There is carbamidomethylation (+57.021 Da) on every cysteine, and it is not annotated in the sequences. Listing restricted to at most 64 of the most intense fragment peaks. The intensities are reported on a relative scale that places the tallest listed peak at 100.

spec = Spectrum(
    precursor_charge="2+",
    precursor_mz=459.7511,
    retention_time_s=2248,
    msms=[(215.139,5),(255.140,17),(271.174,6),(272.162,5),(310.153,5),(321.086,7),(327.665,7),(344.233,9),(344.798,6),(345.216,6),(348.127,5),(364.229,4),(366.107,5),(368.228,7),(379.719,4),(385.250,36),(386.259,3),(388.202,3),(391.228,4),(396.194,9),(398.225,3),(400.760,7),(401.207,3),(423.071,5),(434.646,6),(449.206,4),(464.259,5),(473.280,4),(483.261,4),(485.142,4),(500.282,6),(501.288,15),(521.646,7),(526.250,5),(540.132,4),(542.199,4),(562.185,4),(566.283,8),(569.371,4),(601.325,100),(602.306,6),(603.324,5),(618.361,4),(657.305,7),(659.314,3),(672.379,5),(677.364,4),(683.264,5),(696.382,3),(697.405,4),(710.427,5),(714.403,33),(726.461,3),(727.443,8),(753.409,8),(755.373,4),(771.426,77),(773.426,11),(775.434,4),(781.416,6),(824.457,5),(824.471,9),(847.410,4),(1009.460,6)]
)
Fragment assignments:
ion	m/z
y2-NH3	255.140
y3-NH3	368.228
y3	385.250
b4-H2O	401.207
y4-NH3	483.261
y4	500.282
y5	601.325
y6-H2O	696.382
y6	714.403
y7-H2O	753.409
y7	771.426
Best candidate: FGITDLPR - 0.99
PTMs: none
Calculated mass: 917.4971 Da
Share of listed intensity explained: 50%
Bonds covered: 5 of 7
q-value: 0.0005
Stretches of unproven order: L6-R8

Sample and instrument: Conditions of this sample: organism: Macaca fascicularis; material: sperm. Proteolytic enzyme: trypsin. For these measurements the instrument was timsTOF Pro.